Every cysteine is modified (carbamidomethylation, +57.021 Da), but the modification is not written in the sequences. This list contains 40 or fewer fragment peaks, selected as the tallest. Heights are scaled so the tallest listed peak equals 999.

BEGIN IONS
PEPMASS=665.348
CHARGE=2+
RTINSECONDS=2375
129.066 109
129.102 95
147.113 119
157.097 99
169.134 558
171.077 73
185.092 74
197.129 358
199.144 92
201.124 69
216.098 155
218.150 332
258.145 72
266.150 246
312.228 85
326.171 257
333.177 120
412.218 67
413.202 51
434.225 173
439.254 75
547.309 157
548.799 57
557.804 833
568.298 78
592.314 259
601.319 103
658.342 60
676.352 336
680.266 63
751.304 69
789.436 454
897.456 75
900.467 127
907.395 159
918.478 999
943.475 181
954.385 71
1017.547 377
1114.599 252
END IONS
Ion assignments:
y1 +K	147.113
y2 +A	218.150
y3 +D	333.177
y4 +T	434.225
y5 +L	547.309
y6 +E	676.352
y7 +I	789.436
y8 +E	918.478
y9 +V	1017.547
y10 +P	1114.599
y10²⁺	557.804
y11²⁺ +S	601.319
b2 +AG	129.066
b3 +S	216.098
b5 +PV	412.218
y1-H2O	129.102
y2-NH3	201.124
y6-H2O	658.342
y8-H2O	900.467
y10-H2O²⁺	548.799
y11-H2O²⁺	592.314
int(SP-CO)	157.097
int(PV-CO)	169.134
int(SP)	185.092
int(PV)	197.129
int(PVE)	326.171
int(SPVE)	413.202
int(PVEI)	439.254
int(PVEIE)	568.298
Interpretation: AGSPVEIELTDAK, 99%
Mods: none
Chemical formula: C57H96N14O22
Calculated monoisotopic mass: 1328.6824 Da
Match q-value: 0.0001
Protein: Dihydrolipoyl dehydrogenase (lpdA, P72740)
Taxon: Synechocystis sp.
Order taken from the database: A1-G2

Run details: This sample is of Synechocystis sp. PCC 6803 substr. GT-I origin. Experimental condition: strain: PCC 6803 substrain GT-I; material: cells; medium: BG-11; setting: turbidostat photobioreactor, artificial day-night light regime, 7% CO2. Proteins were digested with trypsin. Acquired on Q Exactive HF with HCD.